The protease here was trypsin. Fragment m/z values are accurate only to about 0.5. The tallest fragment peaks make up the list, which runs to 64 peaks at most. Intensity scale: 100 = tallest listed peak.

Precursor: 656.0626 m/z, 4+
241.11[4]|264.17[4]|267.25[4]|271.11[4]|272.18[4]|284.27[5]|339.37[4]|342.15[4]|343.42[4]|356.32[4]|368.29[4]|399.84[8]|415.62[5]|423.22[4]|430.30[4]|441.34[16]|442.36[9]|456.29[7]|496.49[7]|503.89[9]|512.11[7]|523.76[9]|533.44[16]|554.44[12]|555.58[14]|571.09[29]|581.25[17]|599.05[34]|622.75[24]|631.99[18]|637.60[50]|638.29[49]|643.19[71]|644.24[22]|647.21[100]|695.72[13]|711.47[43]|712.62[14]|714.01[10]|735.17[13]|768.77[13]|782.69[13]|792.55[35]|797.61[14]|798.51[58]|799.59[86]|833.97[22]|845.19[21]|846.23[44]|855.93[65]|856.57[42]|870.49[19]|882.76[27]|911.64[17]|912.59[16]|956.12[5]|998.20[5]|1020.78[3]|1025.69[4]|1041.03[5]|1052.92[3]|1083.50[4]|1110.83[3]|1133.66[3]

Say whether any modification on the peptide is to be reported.
Yes, it has a heavy SILAC label on K23.

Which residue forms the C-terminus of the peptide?
That is lysine (K).

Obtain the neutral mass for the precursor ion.
2620.221 Da. Working: subtract the proton mass 1.00728 from the m/z, then multiply by 4.

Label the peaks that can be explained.
267.25: y2-NH3; 284.27: y2; 356.32: y6++; 399.84: b8++ or y7++; 512.11: b10++; 533.44: b14+++; 571.09: b15+++; 711.47: y6; 712.62: y6 iso1; 735.17: b13++ or y12-H2O++; 798.51: y7 or b8; 799.59: b14++; 855.93: b15++; 911.64: y8; 956.12: b17++

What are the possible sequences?
NNGGGHFNHSLFWEILSPNSEEK[+8.0142] [near certain, 99%]

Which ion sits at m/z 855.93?
m/z 855.93 = b15++; the first 15 residues (NNGGGHFNHSLFWEI), charge 2+.

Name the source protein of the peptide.
Superoxide dismutase [Mn/Fe] 2 (sodM, P66830), residues 73 to 95.

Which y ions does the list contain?
y2, y6 and y8.